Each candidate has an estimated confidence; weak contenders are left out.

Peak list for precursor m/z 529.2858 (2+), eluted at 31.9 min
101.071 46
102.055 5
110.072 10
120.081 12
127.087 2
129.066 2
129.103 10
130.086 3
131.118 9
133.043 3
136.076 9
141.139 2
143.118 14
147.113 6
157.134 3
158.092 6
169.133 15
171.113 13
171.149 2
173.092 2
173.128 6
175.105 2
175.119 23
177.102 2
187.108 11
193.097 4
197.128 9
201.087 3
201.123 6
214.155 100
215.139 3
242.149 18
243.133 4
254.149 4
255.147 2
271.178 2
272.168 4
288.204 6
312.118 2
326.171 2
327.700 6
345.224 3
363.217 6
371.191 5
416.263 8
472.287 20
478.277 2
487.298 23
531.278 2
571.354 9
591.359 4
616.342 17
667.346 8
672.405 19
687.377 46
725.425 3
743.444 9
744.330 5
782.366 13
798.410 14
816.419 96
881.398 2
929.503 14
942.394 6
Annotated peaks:
101.07 → a1
102.06 → Imm-E
129.07 → b1
143.12 → int(GL-CO)
158.09 → y1-NH3
171.11 → int(GL)
173.09 → int(EA-CO)
175.12 → y1
201.09 → int(EA)
214.16 → a2
215.14 → int(LE-CO)
242.15 → b2
243.13 → int(LE)
271.18 → y2-NH3
288.20 → y2
345.22 → y3
371.19 → b3
416.26 → y4
487.30 → y5
616.34 → y6
687.38 → y7
798.41 → y8-H2O
816.42 → y8
929.50 → y9
Peptide candidates:
1. (+57.02)-ALEAEAAGLR: very likely
Modifications: carbamidomethylation on the N-terminus; Chemical formula: C44H76N14O16; Error: +0.6 ppm; Bond coverage: 9 of 9; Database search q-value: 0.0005; Source protein: Myosin-14 (Myh14, Q6URW6); Position in protein: 1361-1370; Organism: Mus musculus; Residues whose order the peaks leave open: none

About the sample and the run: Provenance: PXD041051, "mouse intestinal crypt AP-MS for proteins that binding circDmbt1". The sample comes from Mus musculus. Conditions of this sample: material: intestinal crypt protein extract; treatment: control RNA probe pull-down; extract: biotin RNA probe pull-down eluate. Digestion: trypsin. Fragmentation was carried out by HCD, with Q Exactive as the instrument.